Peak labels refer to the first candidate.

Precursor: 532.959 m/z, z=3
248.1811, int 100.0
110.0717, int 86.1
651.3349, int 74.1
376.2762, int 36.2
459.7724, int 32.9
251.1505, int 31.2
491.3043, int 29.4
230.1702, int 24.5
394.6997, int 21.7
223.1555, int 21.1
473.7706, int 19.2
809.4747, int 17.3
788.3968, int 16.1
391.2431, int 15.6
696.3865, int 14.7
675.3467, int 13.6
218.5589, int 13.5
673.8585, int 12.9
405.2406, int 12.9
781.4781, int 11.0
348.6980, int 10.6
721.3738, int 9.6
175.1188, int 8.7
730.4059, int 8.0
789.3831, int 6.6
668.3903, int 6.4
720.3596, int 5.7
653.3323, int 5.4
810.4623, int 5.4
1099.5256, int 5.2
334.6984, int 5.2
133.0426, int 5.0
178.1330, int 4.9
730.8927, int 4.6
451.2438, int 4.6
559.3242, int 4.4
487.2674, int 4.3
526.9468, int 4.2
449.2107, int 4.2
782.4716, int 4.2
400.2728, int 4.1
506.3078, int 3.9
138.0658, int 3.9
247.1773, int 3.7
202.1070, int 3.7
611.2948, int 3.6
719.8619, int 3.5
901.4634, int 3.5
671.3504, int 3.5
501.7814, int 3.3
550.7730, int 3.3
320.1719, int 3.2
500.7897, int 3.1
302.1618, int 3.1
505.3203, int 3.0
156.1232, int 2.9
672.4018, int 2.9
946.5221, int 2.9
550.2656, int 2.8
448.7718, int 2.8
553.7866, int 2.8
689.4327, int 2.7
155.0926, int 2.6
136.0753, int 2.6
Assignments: 376.28 = y1 | 491.30 = y2 | 651.33 = y3 | 788.40 = y4 | 394.70 = y4(2+) | 451.24 = y5(2+) | 696.39 = b4 | 348.70 = b4(2+) | 809.47 = b5 | 405.24 = b5(2+) | 946.52 = b6 | 473.77 = b6(2+) | 553.79 = b7(2+) | 611.29 = b8(2+) | 550.77 = y7-NH3(2+) | 668.39 = a4 | 781.48 = a5 | 223.16 = LH-CO internal | 251.15 = LH internal | 110.07 = imm(H) | 133.04 = imm(C(cam)) | 230.17 = tag ion
Proposed peptide: (+229.16)-HLSELHC(+57.02)DK(+229.16)
Conf.: very strong
Chemical formula: C63[13C]8H115N17[15N]2O20S
Calculated mass: 1595.8496 Da
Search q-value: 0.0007
Observed mass: 1595.855 Da
Cleavage: one end was not made by the enzyme
Order taken from the database: H1-E4

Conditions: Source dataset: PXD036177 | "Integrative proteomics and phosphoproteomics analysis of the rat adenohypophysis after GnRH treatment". Species of origin: Rattus norvegicus. Peptides were generated by digestion with trypsin. Which instrument and fragmentation? Q Exactive HF and HCD.